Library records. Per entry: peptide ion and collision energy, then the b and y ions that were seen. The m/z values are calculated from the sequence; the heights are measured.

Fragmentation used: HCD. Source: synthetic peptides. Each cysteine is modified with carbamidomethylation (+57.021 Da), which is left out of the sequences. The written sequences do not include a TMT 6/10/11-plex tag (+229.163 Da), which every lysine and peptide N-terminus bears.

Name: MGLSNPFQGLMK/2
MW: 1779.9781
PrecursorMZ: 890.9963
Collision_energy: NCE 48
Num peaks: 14
361.2107 599 b1
376.2757 529 y1
418.2321 999 b2
507.3162 280 y2
531.3162 480 b3
618.3483 340 b4
620.4003 80 y3
677.4218 170 y4
732.3912 519 b5
805.4803 40 y5
829.4440 50 b6
952.5488 20 y6
976.5123 40 b7
1049.6016 50 y7

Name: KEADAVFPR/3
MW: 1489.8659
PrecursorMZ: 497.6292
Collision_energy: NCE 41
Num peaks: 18
175.1190 150 y1
272.1717 130 y2
294.2177 40 b1++
358.7390 110 b2++
394.2575 30 b3++
419.2401 70 y3
451.7710 999 b4++
487.2896 579 b5++
518.3085 50 y4
536.8238 190 b6++
589.3456 470 y5
610.3580 40 b7++
704.3726 80 y6
775.4097 100 y7
902.5347 100 b4
904.4523 120 y8
973.5718 80 b5
1072.6403 30 b6

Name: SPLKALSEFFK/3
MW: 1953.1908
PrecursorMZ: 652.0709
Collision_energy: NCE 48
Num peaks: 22
317.2022 999 b1
376.2757 749 y1
414.2550 60 b2
442.8021 420 b4++
478.3207 290 b5++
523.3442 450 y2
527.3391 240 b3
534.8627 170 b6++
578.3787 170 b7++
642.9000 230 b8++
670.4125 310 y3
714.4368 30 y8++
716.4342 40 b9++
770.9788 10 y9++
799.4551 140 y4
819.5052 80 y10++
884.5970 90 b4
886.4872 220 y5
955.6341 40 b5
999.5712 110 y6
1070.6084 110 y7
1284.7927 20 b8

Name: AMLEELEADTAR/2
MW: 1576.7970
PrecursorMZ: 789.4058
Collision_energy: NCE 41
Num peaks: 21
175.1190 759 y1
246.1561 140 y2
301.2073 659 b1
347.2037 999 y3
432.2478 480 b2
462.2307 60 y4
533.2678 270 y5
545.3318 300 b3
662.3104 60 y6
674.3745 380 b4
775.3945 280 y7
803.4171 739 b5
904.4371 140 y8
916.5011 210 b6
1033.4796 80 y9
1045.5437 130 b7
1116.5808 30 b8
1146.5637 80 y10
1231.6078 70 b9
1277.6042 120 y11
1403.6925 50 b11

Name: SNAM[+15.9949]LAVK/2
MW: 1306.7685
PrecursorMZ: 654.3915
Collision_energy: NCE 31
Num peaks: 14
317.2022 330 b1
376.2757 999 y1
431.2452 290 b2
475.3441 519 y2
502.2823 340 b3
546.3813 579 y3
649.3177 200 b4
659.4653 360 y4
762.4017 190 b5
806.5007 160 y5
833.4388 320 b6
877.5378 90 y6
932.5073 549 b7
991.5807 100 y7

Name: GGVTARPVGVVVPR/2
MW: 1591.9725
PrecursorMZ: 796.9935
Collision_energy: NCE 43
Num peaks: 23
175.1190 785 y1
272.1717 999 y2
287.1917 255 b1
344.2131 459 b2
371.2401 194 y3
443.2816 581 b3
470.3085 194 y4
512.8087 194 b9++
544.3292 408 b4
562.3429 591 b10++
575.8564 71 y11++
611.8771 856 b11++
615.3663 326 b5
625.3906 102 y12++
626.3984 143 y6
661.4113 377 b12++
709.9377 71 b13++
771.4675 245 b6
822.5196 714 y8
1123.6785 163 b10
1150.7054 71 y11
1222.7469 153 b11
1321.8153 163 b12

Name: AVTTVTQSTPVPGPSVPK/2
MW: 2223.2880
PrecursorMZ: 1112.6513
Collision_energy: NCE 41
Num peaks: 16
301.2073 270 b1
376.2757 110 y1
400.2757 230 b2
473.3285 999 y2
501.3234 190 b3
572.3969 50 y3
602.3711 300 b4
701.4395 190 b5
756.4817 70 y5
802.4872 110 b6
813.5032 30 y6
910.5559 160 y7
930.5458 70 b7
1017.5778 50 b8
1106.6771 10 y9
1118.6255 20 b9

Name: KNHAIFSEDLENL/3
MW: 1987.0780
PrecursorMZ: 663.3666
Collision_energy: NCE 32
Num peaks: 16
132.1019 30 y1
246.1448 110 y2
419.7686 90 b3++
455.2872 260 b4++
511.8292 350 b5++
585.3634 170 b6++
587.4281 20 b1
628.8794 70 b7++
693.4007 100 b8++
750.9142 999 b9++
807.4562 170 b10++
838.5300 20 b3
871.9775 110 b11++
909.5671 20 b4
928.9990 30 b12++
1022.6511 10 b5

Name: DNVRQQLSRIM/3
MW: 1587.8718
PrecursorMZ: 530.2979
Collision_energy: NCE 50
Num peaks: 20
150.0583 160 y1
263.1424 70 y2
310.1834 20 y5++
345.1971 909 b1
357.7084 230 b4++
419.2435 60 y3
421.7377 150 b5++
459.2401 999 b2
485.7670 290 b6++
506.2755 160 y4
542.3090 50 b7++
558.3085 310 b3
565.8268 20 y9++
585.8251 60 b8++
619.3596 120 y5
622.8483 40 y10++
714.4096 40 b4
747.4182 70 y6
842.4682 20 b5
875.4767 60 y7

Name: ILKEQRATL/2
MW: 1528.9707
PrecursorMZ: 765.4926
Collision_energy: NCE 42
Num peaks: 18
233.1496 60 y2
343.2543 999 b1
456.3383 519 b2
460.2878 130 y4
471.8231 170 b4++
535.8524 110 b5++
537.8271 100 y7++
588.3464 879 y5
594.3691 130 y8++
613.9029 350 b6++
649.4214 80 b7++
699.9453 110 b8++
717.3890 170 y6
813.5963 200 b3
942.6389 220 b4
1070.6974 130 b5
1074.6469 300 y7
1187.7310 350 y8

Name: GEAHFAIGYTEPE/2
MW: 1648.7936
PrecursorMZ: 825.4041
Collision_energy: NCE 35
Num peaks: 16
148.0604 70 y1
245.1132 909 y2
416.2343 90 b2
421.7216 999 b6++
478.2636 190 b7++
487.2714 170 b3
506.7743 360 b8++
588.3060 30 b9++
624.3303 400 b4
638.8298 10 b10++
771.3987 210 b5
842.4358 270 b6
955.5199 110 b7
1012.5413 60 b8
1175.6046 30 b9
1405.6949 10 b11

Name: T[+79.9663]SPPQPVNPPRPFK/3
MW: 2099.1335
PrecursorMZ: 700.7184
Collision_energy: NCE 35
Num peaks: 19
310.7021 20 y3++
376.2757 200 y1
411.1842 380 b1
437.2790 20 y5++
485.8054 280 y6++
498.2162 220 b2
542.8269 50 y7++
595.2690 20 b3
620.3969 240 y3
640.8875 430 y9++
704.9167 80 y10++
753.4431 360 y11++
801.9695 999 y12++
820.3804 110 b5
845.4855 400 y13++
970.6036 140 y6
1084.6465 60 y7
1280.7677 170 y9
1505.8790 60 y11

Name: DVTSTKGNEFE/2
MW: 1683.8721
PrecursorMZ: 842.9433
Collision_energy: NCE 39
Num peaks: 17
148.0604 20 y1
295.1288 30 y2
345.1971 999 b1
444.2656 300 b2
545.3132 200 b3
545.8290 50 b6++
574.3398 40 b7++
631.3613 120 b8++
632.3453 160 b4
695.8826 100 b9++
733.3929 80 b5
769.4167 20 b10++
952.4937 50 y6
1053.5414 20 y7
1140.5735 20 y8
1241.6211 30 y9
1340.6896 20 y10